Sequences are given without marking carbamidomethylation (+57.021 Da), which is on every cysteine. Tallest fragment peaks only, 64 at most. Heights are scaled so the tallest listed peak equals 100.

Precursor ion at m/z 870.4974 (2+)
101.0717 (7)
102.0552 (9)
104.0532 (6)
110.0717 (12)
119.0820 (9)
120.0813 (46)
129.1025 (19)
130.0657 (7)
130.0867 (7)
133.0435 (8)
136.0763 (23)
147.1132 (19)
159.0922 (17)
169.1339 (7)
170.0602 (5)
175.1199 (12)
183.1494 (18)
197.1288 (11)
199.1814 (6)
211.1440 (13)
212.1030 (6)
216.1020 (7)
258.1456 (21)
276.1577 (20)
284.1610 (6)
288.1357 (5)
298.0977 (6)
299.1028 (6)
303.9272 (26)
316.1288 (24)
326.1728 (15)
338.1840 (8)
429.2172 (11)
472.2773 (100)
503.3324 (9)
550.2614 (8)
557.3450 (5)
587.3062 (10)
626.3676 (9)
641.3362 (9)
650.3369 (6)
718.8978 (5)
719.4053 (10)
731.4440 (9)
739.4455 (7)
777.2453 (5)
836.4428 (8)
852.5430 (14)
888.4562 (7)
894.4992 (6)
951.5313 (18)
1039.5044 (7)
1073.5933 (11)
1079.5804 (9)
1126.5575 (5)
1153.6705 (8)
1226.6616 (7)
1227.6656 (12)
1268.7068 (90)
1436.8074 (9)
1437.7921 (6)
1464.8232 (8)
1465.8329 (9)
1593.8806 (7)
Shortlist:
  GRDLAILLGMLDPVEK	fairly high
Modifications: none; Intensity explained: 45%; Cleavages seen: 7 of 15; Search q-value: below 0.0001; Observed mass: 1738.980 Da
What each peak is: y4 = 472.2773, b12 = 1268.7068, y2-H2O = 258.1456, y2 = 276.1577, y1 = 147.1132, y1-H2O = 129.1025, int LDP = 326.1728, b8 = 852.5430, y5 = 587.3062, b14+i = 1465.8329, imm. E = 102.0552, b6 = 626.3676, b11 = 1153.6705, b14 = 1464.8232, y8 = 888.4562, b7 = 739.4455, b15 = 1593.8806, y1-NH3 = 130.0867, imm. M = 104.0532

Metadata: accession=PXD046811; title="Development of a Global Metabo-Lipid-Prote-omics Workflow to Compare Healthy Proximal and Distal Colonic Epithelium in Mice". Sampled organism(s): Mus musculus. Experimental condition: genotype: wild type; health: healthy. Cleaved with trypsin. Setup: Q Exactive HF-X, HCD.